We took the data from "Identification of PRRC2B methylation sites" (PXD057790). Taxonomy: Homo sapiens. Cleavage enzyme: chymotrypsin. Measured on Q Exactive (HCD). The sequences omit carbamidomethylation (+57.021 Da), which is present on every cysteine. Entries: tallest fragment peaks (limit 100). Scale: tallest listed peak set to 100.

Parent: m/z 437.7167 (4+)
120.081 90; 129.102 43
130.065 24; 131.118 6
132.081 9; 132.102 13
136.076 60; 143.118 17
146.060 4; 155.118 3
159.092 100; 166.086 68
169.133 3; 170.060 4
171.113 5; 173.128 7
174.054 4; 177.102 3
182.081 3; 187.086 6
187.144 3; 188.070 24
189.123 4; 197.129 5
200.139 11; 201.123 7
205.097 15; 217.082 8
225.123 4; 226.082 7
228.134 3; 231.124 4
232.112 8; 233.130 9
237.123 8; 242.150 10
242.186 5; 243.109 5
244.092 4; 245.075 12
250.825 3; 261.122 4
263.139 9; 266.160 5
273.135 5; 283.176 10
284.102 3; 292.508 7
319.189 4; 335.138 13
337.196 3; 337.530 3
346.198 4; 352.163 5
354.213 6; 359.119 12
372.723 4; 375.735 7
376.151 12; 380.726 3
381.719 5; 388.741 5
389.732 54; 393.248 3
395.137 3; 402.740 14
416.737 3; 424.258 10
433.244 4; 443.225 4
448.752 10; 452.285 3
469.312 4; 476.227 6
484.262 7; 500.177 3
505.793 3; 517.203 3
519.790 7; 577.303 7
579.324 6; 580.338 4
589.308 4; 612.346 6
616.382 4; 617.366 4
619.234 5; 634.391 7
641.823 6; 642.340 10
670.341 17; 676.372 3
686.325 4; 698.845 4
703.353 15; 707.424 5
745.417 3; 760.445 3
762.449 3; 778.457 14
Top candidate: AKHKELAPYDENWF [firm, 99%]
PTMs: none
Elemental formula: C82H114N20O23
Calculated mass: 1746.8366 Da
Mass error: +0.6 ppm
Cleavages seen: 10 of 13
Observed mass: 1746.838 Da
Fragment ions: 120.081 -> F immonium | 136.076 -> Y immonium | 159.092 -> W immonium | 166.086 -> y(1)+ | 200.139 -> b(2)+ | 217.082 -> DE-CO internal | 226.082 -> EN-H2O internal | 233.130 -> PY-CO internal | 244.092 -> EN internal | 245.075 -> DE internal | 261.122 -> PY internal | 266.160 -> KH internal | 292.508 -> b(8)+++ | 319.189 -> b(3)-H2O+ | 337.196 -> b(3)+ | 352.163 -> y(2)+ | 354.213 -> b(6)++ | 359.119 -> DEN internal | 376.151 -> PYD internal | 380.726 -> b(7)-H2O++ | 389.732 -> b(7)++ | 519.790 -> b(9)++ | 577.303 -> b(10)++ | 619.234 -> PYDEN internal | 641.823 -> b(11)++ | 698.845 -> b(12)++ | 707.424 -> b(6)+ | 760.445 -> b(7)-H2O+ | 778.457 -> b(7)+